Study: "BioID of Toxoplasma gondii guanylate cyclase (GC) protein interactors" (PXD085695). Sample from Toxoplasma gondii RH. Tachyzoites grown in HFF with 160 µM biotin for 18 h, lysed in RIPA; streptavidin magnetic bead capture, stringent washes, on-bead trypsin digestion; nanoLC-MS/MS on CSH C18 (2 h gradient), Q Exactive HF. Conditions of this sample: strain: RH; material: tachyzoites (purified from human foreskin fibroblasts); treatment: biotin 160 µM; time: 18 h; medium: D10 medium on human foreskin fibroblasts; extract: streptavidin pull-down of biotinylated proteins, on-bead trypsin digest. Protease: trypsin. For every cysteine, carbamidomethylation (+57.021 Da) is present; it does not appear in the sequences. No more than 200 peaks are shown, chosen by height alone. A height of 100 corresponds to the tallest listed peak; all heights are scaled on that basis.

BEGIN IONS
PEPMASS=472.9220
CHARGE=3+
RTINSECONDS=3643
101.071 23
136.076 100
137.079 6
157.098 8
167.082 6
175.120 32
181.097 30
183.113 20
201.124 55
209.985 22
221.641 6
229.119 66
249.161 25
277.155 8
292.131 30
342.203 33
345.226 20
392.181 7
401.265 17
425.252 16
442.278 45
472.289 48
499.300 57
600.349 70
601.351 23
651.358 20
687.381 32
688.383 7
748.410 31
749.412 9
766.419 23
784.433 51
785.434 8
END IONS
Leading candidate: IDLYQPSTGPGIR
Confidence: firm
Mods: none
Precursor mass error: +2.3 ppm
Protein match: pyruvate carboxylase (BN1205_032410, V4YQK1)
Position in protein: 577-589
Order not fixed by the main ion series: I1-D2, Y4-Q5, G11-I12
Ions assigned:
ion	m/z
imm. Q	101.071
imm. Y	136.076
imm. Y isotope	137.079
y1	175.120
a2	201.124
y4^2	221.641
b2	229.119
internal-LY-CO	249.161
internal-LY	277.155
internal-YQ	292.131
b3	342.203
y3	345.226
internal-DLY	392.181
y4-NH3	425.252
y4	442.278
y5	499.300
y6	600.349
y6 isotope	601.351
y7	687.381
y7 isotope	688.383
y8-H2O	766.419
y8	784.433
y8 isotope	785.434